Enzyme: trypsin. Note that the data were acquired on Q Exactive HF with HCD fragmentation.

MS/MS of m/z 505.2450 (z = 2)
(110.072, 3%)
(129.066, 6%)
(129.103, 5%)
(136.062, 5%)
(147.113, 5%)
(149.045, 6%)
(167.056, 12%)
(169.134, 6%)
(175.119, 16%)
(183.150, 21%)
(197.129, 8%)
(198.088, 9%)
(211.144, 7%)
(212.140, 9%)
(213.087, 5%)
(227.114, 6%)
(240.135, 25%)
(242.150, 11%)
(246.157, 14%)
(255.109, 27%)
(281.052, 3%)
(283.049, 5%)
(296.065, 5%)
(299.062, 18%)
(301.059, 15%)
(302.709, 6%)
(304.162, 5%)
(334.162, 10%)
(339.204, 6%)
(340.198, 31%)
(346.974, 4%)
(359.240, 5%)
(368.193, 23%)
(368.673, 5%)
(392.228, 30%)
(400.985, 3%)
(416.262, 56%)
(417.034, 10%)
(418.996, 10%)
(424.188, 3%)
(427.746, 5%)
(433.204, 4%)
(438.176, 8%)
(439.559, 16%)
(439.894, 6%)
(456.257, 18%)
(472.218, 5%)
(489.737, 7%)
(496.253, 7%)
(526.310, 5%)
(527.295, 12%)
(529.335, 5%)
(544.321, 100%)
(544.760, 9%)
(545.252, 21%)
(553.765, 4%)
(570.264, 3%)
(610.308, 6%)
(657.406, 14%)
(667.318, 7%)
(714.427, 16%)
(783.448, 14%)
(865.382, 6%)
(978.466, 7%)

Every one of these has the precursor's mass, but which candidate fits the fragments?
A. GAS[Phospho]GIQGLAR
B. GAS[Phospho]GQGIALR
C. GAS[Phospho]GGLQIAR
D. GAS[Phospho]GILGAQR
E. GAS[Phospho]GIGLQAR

Which one? A, GAS[Phospho]GIQGLAR.

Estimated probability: 99%
Fragment ions:
  129.066 b2
  175.119 y1
  198.088 b3-H3PO4
  242.150 internal IQ
  246.157 y2
  255.109 b4-H3PO4
  296.065 b3
  359.240 y3
  368.193 b5-H3PO4
  392.228 y8-H3PO4++
  416.262 y4
  427.746 y9-H3PO4++
  456.257 precursor-H3PO4++
  496.253 b6-H3PO4
  527.295 y5-NH3
  544.321 y5
  657.406 y6
  714.427 y7
  783.448 y8-H3PO4